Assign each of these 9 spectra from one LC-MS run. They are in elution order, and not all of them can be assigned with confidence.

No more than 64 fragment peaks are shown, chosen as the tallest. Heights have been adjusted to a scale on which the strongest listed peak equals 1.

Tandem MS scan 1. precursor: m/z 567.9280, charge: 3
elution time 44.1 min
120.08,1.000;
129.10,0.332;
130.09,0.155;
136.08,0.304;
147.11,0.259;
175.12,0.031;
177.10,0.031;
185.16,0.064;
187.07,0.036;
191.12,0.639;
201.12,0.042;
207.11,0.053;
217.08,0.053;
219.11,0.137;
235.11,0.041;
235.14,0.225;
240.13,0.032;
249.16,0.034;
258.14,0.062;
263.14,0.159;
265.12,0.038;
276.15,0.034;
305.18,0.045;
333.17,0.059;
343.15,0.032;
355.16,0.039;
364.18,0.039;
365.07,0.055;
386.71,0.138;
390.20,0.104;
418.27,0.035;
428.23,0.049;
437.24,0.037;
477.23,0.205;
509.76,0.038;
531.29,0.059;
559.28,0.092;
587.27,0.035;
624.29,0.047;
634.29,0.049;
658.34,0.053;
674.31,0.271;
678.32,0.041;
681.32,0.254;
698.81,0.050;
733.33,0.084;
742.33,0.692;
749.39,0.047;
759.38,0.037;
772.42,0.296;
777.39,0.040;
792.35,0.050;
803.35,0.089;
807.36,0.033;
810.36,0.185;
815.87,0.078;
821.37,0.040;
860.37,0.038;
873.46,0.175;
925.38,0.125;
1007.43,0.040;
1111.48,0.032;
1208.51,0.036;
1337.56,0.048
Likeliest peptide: AFSERSVN(+0.98)EGFSGGEK
Certainty: 0.99
Mods: deamidation on N8; Calculated mass: 1700.7642 Da; Error: -1.2 ppm; Intensity explained: 65%; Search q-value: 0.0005; Precursor neutral mass: 1700.762 Da; Order not shown by the fragments: none
Peaks accounted for:
Imm-F 120.08
y1-H2O 129.10
y1-NH3 130.09
y1 147.11
internal-EG 187.07
a2 191.12
internal-FS-CO 207.11
internal-SE 217.08
b2 219.11
internal-FS 235.11
y2-H2O 258.14
y2 276.15
y3 333.17
y4 390.20
y5 477.23
y6 624.29
y12 2+ 634.29
b6 678.32
y7 681.32
y13 2+ 698.81
y14-H2O 2+ 733.33
y14 2+ 742.33
a7 749.39
b7-H2O 759.38
b7 777.39
y8-H2O 792.35
y15-NH3 2+ 807.36
y8 810.36
y15 2+ 815.87
y9 925.38
y11 1111.48
b11-NH3 1208.51

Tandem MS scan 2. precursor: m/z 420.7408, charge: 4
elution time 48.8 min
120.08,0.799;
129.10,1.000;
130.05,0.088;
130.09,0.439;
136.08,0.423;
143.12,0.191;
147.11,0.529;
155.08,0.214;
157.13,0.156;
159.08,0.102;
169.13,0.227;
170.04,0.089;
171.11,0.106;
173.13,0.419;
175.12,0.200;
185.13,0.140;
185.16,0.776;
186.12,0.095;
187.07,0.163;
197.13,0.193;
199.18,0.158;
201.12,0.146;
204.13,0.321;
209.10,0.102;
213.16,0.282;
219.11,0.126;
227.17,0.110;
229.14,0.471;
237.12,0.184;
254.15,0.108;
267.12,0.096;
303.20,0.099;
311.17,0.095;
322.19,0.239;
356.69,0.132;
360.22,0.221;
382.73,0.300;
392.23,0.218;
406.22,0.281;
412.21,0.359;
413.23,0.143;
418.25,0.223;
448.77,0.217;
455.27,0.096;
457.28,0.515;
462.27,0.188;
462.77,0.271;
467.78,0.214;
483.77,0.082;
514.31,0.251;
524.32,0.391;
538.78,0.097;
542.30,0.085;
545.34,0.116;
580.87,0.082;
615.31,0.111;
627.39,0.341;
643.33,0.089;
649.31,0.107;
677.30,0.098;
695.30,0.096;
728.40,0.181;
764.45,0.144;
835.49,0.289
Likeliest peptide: RTKNN(+0.98)PVLIGEPGVGK
Certainty: 0.50
Other candidates: RTKN(+0.98)NPVLIGEPGVGK - 0.45
Precursor neutral mass: 1678.934 Da
Peaks accounted for for the first candidate:
y1-H2O 129.10
y1-NH3 130.09
y1 147.11
y2-H2O 186.12
y2 204.13
y5 2+ 229.14
internal-PGV 254.15
y3 303.20
internal-PGVG 311.17
b6 2+ 356.69
y4 360.22
b7 2+ 406.22
y5 457.28
b8 2+ 462.77
y7 643.33

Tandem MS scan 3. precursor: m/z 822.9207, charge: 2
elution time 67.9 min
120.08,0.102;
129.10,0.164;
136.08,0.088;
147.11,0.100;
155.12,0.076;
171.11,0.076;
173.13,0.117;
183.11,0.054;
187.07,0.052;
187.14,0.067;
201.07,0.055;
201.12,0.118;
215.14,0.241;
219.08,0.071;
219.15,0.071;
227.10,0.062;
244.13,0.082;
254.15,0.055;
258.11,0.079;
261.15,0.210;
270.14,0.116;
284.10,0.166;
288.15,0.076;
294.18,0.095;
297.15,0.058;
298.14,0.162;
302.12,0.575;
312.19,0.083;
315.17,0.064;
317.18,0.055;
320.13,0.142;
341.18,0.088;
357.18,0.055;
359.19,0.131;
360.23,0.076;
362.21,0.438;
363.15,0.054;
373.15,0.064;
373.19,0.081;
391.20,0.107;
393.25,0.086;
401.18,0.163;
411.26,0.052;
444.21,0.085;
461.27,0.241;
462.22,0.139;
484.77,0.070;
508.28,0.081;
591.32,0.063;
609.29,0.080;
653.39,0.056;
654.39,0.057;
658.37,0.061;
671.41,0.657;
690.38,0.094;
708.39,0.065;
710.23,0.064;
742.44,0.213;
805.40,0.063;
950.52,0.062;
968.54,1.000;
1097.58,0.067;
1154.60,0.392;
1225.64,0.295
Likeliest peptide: MSTVAGEPEAPLTVNK via the M+1 peak
Certainty: 0.99
Mods: none; Calculated mass: 1642.8236 Da; Intensity explained: 74%; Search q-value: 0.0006; Precursor neutral mass: 1643.827 Da (M+1 peak); Order not shown by the fragments: M1-S2, P8-E9, P11-L12
Peaks accounted for:
y1-H2O 129.10
y1 147.11
internal-VA 171.11
internal-TV-CO 173.13
internal-TV-H2O 183.11
internal-GE 187.07
internal-LT-CO 187.14
b2-H2O 201.07
internal-TV 201.12
internal-LT 215.14
b2 219.08
internal-EP 227.10
y2-NH3 244.13
internal-AGE 258.11
y2 261.15
internal-STV-H2O 270.14
internal-STV 288.15
internal-PLT-H2O 294.18
internal-TVN-H2O 297.15
internal-PEA 298.14
b3-H2O 302.12
internal-PLT 312.19
internal-TVN 315.17
b3 320.13
internal-VAGE 357.18
internal-STVA 359.19
y3 360.23
b4-H2O 401.18
internal-PLTV 411.26
y4 461.27
y9 2+ 484.77
internal-PEAPL 508.28
y6-H2O 653.39
y6-H2O isotope 654.39
y6 671.41
y7 742.44
y9 968.54
y10 1097.58
y11 1154.60
y12 1225.64

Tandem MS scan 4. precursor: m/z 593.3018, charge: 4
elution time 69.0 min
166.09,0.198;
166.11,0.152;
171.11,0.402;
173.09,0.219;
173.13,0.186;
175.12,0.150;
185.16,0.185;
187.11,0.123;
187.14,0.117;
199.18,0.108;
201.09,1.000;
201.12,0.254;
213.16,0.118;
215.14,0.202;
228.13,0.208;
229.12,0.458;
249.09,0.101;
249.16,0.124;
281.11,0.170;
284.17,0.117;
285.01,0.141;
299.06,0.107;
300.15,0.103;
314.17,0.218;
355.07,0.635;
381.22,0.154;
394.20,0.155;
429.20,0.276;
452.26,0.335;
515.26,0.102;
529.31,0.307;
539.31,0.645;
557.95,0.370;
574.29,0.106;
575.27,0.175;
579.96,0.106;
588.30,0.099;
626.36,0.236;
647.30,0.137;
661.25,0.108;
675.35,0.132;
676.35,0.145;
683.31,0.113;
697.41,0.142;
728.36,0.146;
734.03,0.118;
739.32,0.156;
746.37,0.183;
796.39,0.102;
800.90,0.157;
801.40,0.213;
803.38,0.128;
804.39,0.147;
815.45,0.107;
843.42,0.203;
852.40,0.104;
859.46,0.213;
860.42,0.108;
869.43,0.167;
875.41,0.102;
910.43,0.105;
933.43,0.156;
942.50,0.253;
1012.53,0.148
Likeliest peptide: GIM(+15.99)TTIHSYTGDQRVLD(+14.02)APHK
Certainty: 0.25
Other candidates: GIM(+15.99)TTIHSYTGDQR(+14.02)VLDAPHK - 0.15
Precursor neutral mass: 2369.178 Da
Peaks accounted for for the first candidate:
b2 171.11
y2 284.17
internal-LD(+14.02)A 314.17
y3 381.22
y4 452.26
y9 2+ 539.31
y15 3+ 579.96
y10-NH3 2+ 588.30
y19 3+ 734.03
y14 2+ 800.90
y14 2+ isotope 801.40
y15-H2O 2+ 860.42
y15 2+ 869.43

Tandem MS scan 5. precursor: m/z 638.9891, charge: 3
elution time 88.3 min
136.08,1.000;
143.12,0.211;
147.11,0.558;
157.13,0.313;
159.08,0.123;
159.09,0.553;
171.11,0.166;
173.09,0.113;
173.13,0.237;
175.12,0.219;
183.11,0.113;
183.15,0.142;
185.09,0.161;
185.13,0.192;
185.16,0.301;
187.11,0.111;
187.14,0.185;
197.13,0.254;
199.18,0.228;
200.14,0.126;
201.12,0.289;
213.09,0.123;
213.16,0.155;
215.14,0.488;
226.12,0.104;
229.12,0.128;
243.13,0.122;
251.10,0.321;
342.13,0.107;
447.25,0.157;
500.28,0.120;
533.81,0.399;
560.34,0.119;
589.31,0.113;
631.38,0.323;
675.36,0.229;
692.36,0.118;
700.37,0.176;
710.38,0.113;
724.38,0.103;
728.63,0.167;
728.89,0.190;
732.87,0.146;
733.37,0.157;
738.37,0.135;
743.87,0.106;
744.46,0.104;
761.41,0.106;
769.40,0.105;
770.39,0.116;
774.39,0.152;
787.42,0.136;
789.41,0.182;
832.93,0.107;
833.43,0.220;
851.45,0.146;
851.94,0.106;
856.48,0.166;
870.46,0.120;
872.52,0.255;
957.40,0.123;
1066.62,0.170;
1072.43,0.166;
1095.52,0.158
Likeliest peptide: no reliable match
Precursor neutral mass: 1913.945 Da

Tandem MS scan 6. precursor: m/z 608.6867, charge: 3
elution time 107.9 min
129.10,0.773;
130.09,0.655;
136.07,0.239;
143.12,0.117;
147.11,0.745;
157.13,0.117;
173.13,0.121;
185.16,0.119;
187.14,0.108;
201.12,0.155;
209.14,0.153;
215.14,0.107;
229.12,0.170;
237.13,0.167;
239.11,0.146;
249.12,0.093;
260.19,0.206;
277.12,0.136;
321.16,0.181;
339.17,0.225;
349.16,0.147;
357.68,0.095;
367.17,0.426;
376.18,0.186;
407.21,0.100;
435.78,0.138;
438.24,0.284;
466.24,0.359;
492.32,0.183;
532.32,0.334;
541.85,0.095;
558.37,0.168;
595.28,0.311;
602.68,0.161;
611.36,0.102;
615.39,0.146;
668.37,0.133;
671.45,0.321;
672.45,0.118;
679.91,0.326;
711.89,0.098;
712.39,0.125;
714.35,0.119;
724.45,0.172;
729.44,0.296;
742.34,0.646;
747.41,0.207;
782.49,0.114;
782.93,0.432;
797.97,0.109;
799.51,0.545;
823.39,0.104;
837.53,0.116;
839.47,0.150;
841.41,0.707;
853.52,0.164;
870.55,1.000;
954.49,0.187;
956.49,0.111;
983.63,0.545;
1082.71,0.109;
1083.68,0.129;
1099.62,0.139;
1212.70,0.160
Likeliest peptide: no peptide assigned
Precursor neutral mass: 1823.038 Da

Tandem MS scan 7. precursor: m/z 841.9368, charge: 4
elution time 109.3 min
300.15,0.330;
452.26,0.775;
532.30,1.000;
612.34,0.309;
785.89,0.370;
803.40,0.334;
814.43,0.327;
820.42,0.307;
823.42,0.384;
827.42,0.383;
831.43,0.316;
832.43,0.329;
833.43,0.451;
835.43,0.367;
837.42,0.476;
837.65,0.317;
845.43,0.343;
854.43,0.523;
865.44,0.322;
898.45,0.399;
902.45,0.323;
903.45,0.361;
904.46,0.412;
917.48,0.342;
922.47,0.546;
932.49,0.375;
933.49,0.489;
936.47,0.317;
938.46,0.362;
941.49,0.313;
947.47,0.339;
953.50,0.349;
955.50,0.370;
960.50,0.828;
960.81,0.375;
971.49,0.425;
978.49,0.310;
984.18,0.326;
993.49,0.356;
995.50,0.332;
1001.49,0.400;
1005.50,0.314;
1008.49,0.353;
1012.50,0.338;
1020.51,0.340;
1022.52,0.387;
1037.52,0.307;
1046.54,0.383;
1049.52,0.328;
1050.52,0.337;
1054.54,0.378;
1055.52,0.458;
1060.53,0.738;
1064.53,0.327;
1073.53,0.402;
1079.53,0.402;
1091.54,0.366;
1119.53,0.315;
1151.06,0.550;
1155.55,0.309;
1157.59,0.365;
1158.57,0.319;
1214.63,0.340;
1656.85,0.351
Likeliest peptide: ALNDALGIERGLMTTVHAYTGDQRLVDAPHK via the M+2 peak
Certainty: 0.85
Mods: none; Calculated mass: 3361.7201 Da; Intensity explained: 24%; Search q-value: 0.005; Precursor neutral mass: 3363.718 Da (M+2 peak); Order not shown by the fragments: A1-L6, I8-L12, M13-V16, Y19-T20, G21-D22, Q23-D27, A28-K31
Peaks accounted for:
internal-DAL 300.15
y4 452.26
y9 2+ 532.30
b12 2+ 612.34
y14 2+ 785.89
y15-H2O 2+ 845.43
y15 2+ 854.43
y24 3+ 903.45
y25 3+ 922.47
b18 2+ 932.49
b19-NH3 2+ 1005.50
b20-H2O 2+ 1055.52
b20 2+ 1064.53

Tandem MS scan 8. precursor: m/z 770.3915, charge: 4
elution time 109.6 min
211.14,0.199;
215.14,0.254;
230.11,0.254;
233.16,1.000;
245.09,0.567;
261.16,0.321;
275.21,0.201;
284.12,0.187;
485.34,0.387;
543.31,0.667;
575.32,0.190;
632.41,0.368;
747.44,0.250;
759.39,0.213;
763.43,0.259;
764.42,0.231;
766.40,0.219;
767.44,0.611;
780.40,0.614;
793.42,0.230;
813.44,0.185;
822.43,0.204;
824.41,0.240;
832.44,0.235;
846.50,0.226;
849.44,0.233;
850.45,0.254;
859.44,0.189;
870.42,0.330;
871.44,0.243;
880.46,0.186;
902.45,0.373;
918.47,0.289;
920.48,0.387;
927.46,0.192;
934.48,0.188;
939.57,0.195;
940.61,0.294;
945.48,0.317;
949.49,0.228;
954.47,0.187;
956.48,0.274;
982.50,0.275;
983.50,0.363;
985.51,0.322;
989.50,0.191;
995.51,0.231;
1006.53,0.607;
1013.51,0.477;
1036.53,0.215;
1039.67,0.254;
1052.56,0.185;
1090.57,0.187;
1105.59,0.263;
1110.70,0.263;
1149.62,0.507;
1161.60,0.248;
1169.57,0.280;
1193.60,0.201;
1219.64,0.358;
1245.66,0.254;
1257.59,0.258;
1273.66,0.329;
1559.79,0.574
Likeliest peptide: LFGPGNRAPLSYPM(+15.99)PGWNVC(+57.02)VDFPIKK via the M+2 peak
Certainty: 0.85
Other candidates: LFGPGNRAPLSYP(+15.99)MPGWNVC(+57.02)VDFPIKK via the M+2 peak - 0.10
Mods: oxidation on M14 and carbamidomethylation on C20; Calculated mass: 3075.5463 Da; Intensity explained: 33%; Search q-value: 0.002; Precursor neutral mass: 3077.537 Da (M+2 peak); Order not shown by the fragments: L1-F2, G3-A8, P9-Y12, P13-M14, P15-W17, P24-I25
Peaks accounted for for the first candidate:
a2 233.16
b2 261.16
y2 275.21
y4 485.34
y5 632.41
y6 747.44
y13 2+ 780.40
b8 813.44
y7 846.50
y15 2+ 902.45
y8-NH3 989.50
y8 1006.53
y9 1105.59
y10 1219.64
a12 1245.66
b12 1273.66
y13 1559.79

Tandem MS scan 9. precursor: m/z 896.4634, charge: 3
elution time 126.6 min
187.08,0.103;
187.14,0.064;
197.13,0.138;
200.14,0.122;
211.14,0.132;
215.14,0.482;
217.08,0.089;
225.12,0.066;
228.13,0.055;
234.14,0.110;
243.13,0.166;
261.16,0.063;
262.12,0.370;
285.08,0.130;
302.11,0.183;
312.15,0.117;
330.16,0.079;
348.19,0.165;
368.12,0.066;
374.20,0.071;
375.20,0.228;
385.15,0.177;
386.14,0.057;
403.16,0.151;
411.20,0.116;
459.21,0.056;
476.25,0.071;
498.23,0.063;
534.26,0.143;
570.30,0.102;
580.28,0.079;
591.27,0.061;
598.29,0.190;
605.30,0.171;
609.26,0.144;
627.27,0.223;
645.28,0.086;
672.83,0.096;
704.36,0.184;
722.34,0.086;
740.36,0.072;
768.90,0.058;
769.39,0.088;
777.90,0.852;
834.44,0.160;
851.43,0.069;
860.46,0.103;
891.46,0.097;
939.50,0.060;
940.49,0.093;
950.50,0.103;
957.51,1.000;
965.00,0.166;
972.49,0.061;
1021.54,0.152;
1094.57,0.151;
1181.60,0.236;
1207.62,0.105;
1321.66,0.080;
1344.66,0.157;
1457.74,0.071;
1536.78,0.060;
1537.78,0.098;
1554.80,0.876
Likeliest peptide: ELWDTLFNIPLYSHPGVVAWNSK via the M+1 peak
Certainty: 0.99
Mods: none; Calculated mass: 2685.3591 Da; Intensity explained: 85%; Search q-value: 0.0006; Precursor neutral mass: 2686.368 Da (M+1 peak); Order not shown by the fragments: E1-L2, W3-T5, G16-V17, S22-K23
Peaks accounted for:
internal-NI-CO 200.14
internal-IP 211.14
a2 215.14
internal-DT 217.08
b2-H2O 225.12
internal-NI 228.13
y2 234.14
b2 243.13
internal-LF 261.16
internal-FN 262.12
internal-WD 302.11
internal-DTL-H2O 312.15
internal-DTL 330.16
y3 348.19
internal-PLY 374.20
internal-LFN 375.20
internal-WDT-H2O 385.15
internal-WDT 403.16
b3-H2O 411.20
internal-TLFN 476.25
y4 534.26
internal-PLYSH 598.29
y5 605.30
b5-H2O 627.27
b5 645.28
y12 2+ 672.83
y6 704.36
b6-H2O 740.36
y14-H2O 2+ 768.90
y14-NH3 2+ 769.39
y14 2+ 777.90
y15 2+ 834.44
y8 860.46
y16 2+ 891.46
y9-H2O 939.50
y9-NH3 940.49
y9 957.51
y17 2+ 965.00
y18 2+ 1021.54
y10 1094.57
y11 1181.60
y12 1344.66
y13 1457.74
y14-H2O 1536.78
y14-NH3 1537.78
y14 1554.80

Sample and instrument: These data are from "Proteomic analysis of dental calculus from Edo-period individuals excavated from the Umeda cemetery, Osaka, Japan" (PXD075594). Sample details: organism: Homo sapiens; material: dental calculus (archaeological). The enzyme used for digestion was trypsin. Spectra were acquired by HCD fragmentation; the instrument was Q Exactive Plus.